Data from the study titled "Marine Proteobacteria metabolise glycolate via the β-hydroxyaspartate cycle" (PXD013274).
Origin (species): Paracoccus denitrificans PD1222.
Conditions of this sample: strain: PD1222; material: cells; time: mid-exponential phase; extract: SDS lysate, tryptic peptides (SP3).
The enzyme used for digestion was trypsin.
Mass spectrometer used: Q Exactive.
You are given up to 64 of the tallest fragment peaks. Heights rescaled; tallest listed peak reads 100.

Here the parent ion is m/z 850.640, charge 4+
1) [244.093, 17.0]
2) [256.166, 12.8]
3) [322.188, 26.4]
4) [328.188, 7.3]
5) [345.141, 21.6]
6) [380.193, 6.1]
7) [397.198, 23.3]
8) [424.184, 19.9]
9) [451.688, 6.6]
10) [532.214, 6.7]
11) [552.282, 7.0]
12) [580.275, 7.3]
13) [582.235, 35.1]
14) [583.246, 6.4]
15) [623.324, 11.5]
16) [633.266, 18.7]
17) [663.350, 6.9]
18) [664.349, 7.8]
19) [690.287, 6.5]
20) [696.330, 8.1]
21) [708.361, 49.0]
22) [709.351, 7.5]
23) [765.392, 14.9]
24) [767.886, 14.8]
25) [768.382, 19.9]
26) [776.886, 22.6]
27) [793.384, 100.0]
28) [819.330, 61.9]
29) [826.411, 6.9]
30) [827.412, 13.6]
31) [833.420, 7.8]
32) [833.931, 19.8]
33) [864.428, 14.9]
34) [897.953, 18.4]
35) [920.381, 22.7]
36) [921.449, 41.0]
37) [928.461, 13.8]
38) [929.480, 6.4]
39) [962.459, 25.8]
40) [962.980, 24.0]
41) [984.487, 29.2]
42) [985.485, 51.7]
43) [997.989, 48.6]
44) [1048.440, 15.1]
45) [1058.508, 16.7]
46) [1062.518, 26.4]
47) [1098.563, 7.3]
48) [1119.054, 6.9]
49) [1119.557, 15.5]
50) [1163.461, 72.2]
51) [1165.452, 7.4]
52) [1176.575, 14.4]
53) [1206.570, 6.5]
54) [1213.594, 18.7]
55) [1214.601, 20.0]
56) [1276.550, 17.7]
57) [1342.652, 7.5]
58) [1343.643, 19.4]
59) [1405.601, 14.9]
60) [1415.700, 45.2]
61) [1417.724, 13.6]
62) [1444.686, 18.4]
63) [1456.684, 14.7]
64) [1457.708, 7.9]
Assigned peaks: 244.093 (internal QD); 322.188 (y2); 345.141 (internal TQD); 380.193 (internal EIH); 397.198 (y7(2+)); 451.688 (b8-H2O(2+)); 532.214 (b4); 552.282 (y4); 582.235 (b10(2+)); 633.266 (b5); 690.287 (b6); 696.330 (y6); 708.361 (y13(2+)); 767.886 (y14-H2O(2+)); 768.382 (y14-NH3(2+)); 776.886 (y14(2+)); 793.384 (y7); 819.330 (b7); 827.412 (y22(3+)); 833.420 (y15(2+)); 864.428 (y8); 897.953 (y16(2+)); 920.381 (b8); 921.449 (y9); 962.459 (y17(2+)); 997.989 (y18(2+)); 1048.440 (b9); 1058.508 (y10); 1062.518 (y19(2+)); 1119.054 (y20(2+)); 1119.557 (y20(2+) M+1); 1163.461 (b10); 1176.575 (y21(2+)); 1276.550 (b11); 1405.601 (b12); 1415.700 (y13)
Candidates: {"MRDETGETQDLEAEEIHPLFHGAPGSTEFR": "90%"}
Mods: none
Chemical formula: C145H219N41O52S
Calculated monoisotopic mass: 3398.5473 Da
Matched intensity: 69%
Cleavages seen: 21 of 29
Species: Paracoccus denitrificans
Precursor neutral mass: 3398.531 Da
Order not shown by the fragments: M1-E4, P18-F20, G25-S26, T27-E28, F29-R30